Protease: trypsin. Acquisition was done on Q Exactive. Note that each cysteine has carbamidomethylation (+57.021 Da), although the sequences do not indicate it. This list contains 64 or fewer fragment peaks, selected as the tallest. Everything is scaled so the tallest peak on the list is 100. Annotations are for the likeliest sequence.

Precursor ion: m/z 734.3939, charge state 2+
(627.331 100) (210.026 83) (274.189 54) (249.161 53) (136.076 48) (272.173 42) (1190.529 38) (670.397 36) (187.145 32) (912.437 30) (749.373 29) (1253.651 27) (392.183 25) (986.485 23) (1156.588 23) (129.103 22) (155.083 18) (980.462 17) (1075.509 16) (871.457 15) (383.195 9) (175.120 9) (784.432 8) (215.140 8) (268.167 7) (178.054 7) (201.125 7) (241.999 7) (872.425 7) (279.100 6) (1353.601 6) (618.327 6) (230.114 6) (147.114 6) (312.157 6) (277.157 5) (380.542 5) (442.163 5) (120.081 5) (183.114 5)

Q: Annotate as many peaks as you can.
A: 175.120 [y1 +R], 274.189 [y2 +V], 670.397 [y6], 784.432 [y7 +N], 871.457 [y8 +S], 986.485 [y9 +D], 1156.588 [y11 +GL], 1253.651 [y12 +P], 627.331 [y12^2], 215.140 [b2 +TL], 618.327 [y12-H2O^2], 187.145 [a2], 268.167 [internal-LPG], 383.195 [internal-PGLD]

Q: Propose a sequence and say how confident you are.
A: TLPGLDSNPLADVR
Confidence: very strong, 99%
Other possibilities: none in contention

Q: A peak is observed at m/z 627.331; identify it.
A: m/z 627.331 is y12^2: the last 12 residues (PGLDSNPLADVR), charge 2+.

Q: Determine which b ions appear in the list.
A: b2.

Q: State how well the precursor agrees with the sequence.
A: The calculated m/z comes out at 734.3937, for an error of +0.2 ppm.

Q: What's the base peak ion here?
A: Peak at m/z 627.331, assigned y12^2: the last 12 residues (PGLDSNPLADVR), charge 2+.